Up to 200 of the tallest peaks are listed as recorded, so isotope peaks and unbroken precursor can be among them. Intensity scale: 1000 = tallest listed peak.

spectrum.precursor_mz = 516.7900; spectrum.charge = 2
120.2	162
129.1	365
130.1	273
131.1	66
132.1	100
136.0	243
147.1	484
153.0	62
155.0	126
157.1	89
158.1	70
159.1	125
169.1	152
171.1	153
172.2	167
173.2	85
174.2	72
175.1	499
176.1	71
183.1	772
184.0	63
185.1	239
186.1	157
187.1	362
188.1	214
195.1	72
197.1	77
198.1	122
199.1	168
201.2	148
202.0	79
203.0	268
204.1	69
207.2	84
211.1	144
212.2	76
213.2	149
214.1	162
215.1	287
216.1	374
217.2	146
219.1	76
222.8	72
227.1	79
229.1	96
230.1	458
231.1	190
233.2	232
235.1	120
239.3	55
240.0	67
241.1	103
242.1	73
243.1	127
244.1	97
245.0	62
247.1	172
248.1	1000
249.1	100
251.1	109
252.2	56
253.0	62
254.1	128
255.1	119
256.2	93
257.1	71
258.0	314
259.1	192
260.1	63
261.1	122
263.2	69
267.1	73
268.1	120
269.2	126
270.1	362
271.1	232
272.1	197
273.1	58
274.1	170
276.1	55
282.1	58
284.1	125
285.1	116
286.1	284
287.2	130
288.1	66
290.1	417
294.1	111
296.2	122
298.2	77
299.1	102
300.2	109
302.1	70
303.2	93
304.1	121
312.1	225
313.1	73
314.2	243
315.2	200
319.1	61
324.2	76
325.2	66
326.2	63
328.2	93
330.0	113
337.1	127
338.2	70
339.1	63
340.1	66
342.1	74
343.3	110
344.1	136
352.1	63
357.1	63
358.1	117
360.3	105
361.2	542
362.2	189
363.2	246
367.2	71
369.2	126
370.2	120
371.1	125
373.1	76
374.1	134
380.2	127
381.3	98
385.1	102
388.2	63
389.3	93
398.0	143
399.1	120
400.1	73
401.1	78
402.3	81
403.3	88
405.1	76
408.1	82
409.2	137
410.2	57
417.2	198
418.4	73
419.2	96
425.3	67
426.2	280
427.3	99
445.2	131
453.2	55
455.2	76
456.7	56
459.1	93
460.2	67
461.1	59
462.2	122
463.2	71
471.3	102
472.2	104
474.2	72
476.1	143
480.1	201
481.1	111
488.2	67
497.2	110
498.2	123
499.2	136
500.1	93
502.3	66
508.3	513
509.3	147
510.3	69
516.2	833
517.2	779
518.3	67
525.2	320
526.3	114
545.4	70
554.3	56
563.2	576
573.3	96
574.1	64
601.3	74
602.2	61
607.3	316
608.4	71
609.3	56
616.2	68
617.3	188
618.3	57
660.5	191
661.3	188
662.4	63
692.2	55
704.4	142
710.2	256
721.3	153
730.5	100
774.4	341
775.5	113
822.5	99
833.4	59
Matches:
#1 (-17.03)-QVTNVFITK (confidence 99%)
Formula: C48H77N11O14 | Mass error: +0.3 ppm | Explained intensity: 20% | Cleavages seen: 7 of 8 | Species: Rattus norvegicus
Peak labels:
y1: 147.1
y2: 248.1
y3: 361.2
y4: 508.3
y5: 607.3
y6: 721.3
y7: 822.5
b2: 211.1
b3: 312.1
b4: 426.2
b5: 525.2
y1-H2O: 129.1
b3-H2O: 294.1
b4-H2O: 408.1
a2: 183.1
a3: 284.1
y3 isotope: 362.2
b4 isotope: 427.3
y4 isotope: 509.3
b5 isotope: 526.3
y5 isotope: 608.4

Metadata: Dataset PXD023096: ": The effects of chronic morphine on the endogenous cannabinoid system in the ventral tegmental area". The biological material was derived from Rattus norvegicus. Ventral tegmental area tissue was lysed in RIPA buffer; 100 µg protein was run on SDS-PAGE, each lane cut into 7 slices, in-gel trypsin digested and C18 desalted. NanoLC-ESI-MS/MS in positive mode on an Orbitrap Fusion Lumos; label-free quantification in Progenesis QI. Sample conditions: strain: Sprague Dawley; material: ventral tegmental area tissue; extract: RIPA lysate, SDS-PAGE in-gel trypsin digest. The instrument was Orbitrap Fusion Lumos. The fragment scans are low resolution (about ±0.5 m/z).